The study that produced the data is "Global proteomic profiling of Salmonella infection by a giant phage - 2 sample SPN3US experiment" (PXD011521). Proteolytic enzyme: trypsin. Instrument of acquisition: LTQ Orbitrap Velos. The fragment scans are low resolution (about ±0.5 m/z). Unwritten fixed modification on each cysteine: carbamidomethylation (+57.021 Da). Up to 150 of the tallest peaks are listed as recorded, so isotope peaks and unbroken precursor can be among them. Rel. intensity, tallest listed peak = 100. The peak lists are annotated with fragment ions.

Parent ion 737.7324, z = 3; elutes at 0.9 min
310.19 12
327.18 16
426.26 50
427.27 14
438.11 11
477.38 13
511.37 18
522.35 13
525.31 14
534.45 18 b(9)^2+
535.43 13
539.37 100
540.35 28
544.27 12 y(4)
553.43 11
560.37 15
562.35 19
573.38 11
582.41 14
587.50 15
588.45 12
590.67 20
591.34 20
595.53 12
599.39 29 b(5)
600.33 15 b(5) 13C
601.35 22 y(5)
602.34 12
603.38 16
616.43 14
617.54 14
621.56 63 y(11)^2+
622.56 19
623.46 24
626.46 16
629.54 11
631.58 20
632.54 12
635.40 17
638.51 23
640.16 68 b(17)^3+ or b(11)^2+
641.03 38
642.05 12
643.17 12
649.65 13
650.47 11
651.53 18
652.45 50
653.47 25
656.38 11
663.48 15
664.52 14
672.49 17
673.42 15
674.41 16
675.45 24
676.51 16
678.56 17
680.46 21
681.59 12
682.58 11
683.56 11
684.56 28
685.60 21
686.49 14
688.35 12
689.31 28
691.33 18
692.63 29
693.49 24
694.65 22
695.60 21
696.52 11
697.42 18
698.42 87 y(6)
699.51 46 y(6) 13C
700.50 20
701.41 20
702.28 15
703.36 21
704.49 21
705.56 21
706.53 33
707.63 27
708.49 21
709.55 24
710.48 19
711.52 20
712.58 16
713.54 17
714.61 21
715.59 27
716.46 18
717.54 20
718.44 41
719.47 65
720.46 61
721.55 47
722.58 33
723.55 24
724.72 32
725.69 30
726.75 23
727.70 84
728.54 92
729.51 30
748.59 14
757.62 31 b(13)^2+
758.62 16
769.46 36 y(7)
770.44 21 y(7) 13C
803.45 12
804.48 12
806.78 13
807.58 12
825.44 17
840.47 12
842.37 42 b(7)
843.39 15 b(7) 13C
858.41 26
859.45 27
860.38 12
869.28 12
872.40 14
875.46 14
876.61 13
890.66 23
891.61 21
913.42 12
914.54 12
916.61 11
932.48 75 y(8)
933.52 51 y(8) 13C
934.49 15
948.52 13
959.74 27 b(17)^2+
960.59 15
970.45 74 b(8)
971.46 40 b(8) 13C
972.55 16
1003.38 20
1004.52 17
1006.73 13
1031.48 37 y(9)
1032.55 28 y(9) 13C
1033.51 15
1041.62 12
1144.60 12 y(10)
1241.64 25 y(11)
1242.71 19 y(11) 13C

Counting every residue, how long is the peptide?
Residues: 19.

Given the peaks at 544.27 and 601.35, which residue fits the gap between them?
Gap: 57.08 | Match: glycine (G) | Residue mass: 57.02

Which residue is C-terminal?
That is lysine (K).

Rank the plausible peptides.
VLRDDENKPLVYAPGLHFK (prob. 99%)

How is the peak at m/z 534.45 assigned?
Assignment for m/z 534.45: b(9)^2+, i.e. the first 9 residues (VLRDDENKP), charge 2+.